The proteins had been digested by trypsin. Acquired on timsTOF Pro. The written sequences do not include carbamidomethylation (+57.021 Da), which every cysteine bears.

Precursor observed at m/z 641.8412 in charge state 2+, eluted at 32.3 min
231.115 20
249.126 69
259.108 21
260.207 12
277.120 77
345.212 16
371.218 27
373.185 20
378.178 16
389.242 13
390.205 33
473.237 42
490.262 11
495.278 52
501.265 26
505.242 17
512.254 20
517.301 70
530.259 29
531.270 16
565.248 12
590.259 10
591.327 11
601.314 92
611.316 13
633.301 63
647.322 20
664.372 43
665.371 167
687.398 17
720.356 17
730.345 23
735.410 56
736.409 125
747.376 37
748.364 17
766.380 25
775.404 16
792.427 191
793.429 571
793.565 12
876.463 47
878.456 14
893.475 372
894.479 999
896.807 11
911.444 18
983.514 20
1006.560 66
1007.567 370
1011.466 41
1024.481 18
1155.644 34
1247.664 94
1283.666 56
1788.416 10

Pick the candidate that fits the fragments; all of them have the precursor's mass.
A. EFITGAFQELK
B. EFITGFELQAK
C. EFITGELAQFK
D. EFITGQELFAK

Choice A, EFITGAFQELK. Ion matches (b and y): 10 for A, 6 for B, 6 for C and 6 for D.

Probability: 99%
Annotation:
a2 249.126
b2-H2O 259.108
b2 277.120
y3 389.242
b3 390.205
b4-H2O 473.237
y9-NH3²⁺ 495.278
y4 517.301
b5-H2O 530.259
y5 664.372
y6 735.410
b7-H2O 748.364
b7 766.380
y7-NH3 775.404
y7 792.427
y8-NH3 876.463
y8 893.475
y9 1006.560